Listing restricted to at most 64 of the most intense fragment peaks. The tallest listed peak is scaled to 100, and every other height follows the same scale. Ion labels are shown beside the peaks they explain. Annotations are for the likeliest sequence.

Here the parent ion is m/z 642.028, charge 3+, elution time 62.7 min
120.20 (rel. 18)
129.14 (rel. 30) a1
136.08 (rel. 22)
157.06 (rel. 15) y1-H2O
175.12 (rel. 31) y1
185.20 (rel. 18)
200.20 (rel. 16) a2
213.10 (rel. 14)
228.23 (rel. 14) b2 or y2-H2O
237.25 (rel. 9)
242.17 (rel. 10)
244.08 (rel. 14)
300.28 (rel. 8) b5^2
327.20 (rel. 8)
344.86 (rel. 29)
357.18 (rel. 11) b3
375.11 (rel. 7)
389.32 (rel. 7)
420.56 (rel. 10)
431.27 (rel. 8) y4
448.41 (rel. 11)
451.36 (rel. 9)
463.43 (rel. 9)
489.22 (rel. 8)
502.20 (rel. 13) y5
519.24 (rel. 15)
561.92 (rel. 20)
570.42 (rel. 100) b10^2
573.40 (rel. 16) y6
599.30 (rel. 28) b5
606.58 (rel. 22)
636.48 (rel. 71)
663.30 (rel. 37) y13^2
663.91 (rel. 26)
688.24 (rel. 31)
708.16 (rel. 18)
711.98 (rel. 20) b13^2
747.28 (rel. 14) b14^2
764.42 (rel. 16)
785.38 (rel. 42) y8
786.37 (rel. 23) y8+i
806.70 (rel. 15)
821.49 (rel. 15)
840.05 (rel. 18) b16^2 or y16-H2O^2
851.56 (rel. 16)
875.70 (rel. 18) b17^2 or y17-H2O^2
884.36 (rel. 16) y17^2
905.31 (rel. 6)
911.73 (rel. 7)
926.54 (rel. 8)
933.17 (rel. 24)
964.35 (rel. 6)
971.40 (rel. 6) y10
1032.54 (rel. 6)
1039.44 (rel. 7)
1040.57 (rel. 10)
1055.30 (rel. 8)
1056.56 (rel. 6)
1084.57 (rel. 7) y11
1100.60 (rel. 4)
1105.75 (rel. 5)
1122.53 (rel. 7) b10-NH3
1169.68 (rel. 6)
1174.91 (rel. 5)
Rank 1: RAELEAK[Acetyl]LADVLAAANAR
Probability: 50%
Alternatives: other 50%
Neutral mass: 1923.062 Da

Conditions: Digested with trypsin. Tandem mass spectra were obtained on Orbitrap Fusion by means of HCD fragmentation. Fragment tolerance: 0.5 m/z.